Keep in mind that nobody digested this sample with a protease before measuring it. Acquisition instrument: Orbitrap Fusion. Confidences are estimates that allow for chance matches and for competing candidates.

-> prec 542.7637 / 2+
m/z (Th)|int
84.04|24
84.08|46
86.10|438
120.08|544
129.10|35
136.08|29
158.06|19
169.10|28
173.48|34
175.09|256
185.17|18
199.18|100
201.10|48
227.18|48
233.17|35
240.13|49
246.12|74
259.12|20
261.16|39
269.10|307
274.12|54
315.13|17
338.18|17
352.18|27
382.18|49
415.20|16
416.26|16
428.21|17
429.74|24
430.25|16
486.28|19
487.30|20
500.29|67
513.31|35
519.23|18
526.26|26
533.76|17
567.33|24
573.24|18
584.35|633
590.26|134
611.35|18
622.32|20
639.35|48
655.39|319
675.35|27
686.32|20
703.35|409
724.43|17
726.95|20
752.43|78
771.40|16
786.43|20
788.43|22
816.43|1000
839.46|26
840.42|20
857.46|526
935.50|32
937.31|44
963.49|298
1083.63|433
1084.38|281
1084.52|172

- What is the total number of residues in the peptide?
  9 amino acid residues.

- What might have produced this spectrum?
  * KM(+15.99)DQAIIFC [high]

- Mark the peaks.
  imm(Q-17) (84.04); imm(K-17) (84.08); imm(L/I) (86.10); imm(F) (120.08); int. II-28 (199.18); int. II (227.18); int. IF-28 (233.17); int. IF (261.16); y2 (269.10); int. DQA (315.13); b6^2 (352.18); y3 (382.18); int. DQAI (428.21); b4 (519.23); b5-64 (526.26); prec-18^2 (533.76); b5-17 (573.24); b5 (590.26); b6-64 (639.35); a6 (675.35); b6-17 (686.32); b6 (703.35); b7-64 (752.43); a7 (788.43); b7 (816.43); a8 (935.50); b8 (963.49); prec (1084.52)

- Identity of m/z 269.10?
  The peak at m/z 269.10 is the ion y2, which here means the last 2 residues (FC), charge 1+.

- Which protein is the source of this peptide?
  ATP-dependent RNA helicase DDX1 (DDX1, Q92499), residues 505 to 513.

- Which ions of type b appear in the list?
  b4, b5, b6, b7 and b8.